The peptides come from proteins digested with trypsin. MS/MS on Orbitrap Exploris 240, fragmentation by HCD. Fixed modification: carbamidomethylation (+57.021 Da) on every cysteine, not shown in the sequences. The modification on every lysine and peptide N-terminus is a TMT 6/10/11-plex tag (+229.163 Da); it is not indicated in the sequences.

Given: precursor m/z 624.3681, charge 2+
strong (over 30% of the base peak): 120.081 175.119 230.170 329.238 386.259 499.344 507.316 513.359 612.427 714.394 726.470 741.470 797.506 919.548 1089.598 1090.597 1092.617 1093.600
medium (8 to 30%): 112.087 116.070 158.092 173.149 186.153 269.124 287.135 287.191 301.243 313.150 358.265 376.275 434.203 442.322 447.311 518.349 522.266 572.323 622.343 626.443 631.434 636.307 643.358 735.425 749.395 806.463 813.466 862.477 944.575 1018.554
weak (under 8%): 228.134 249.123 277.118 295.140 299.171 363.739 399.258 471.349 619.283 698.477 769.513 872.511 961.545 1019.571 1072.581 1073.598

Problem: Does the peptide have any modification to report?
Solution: The answer is no.

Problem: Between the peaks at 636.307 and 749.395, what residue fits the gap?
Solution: For a gap of 113.088, the match is leucine or isoleucine (L/I), with residue mass 113.084.

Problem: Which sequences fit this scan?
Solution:
1. GVILNAFER, 99%

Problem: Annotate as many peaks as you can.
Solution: 175.12 (y1), 522.27 (y4), 636.31 (y5), 749.40 (y6), 862.48 (y7), 961.55 (y8), 287.19 (b1), 386.26 (b2), 499.34 (b3), 612.43 (b4), 726.47 (b5), 797.51 (b6), 944.58 (b7), 158.09 (y1-NH3), 287.14 (y2-NH3), 434.20 (y3-NH3), 619.28 (y5-NH3), 358.27 (a2), 471.35 (a3), 698.48 (a5), 769.51 (a6), 299.17 (int LNA), 112.09 (imm(R-NH3)), 120.08 (imm(F)), 230.17 (intact tag)
Probably mixed in: VLAIDMK (2+, m/z 624.39): 376.28 (y1), 442.32 (b2), 507.32 (y2), 513.36 (b3), 622.34 (y3), 626.44 (b4), 735.43 (y4), 741.47 (b5), 806.46 (y5), 872.51 (b6), 919.55 (y6)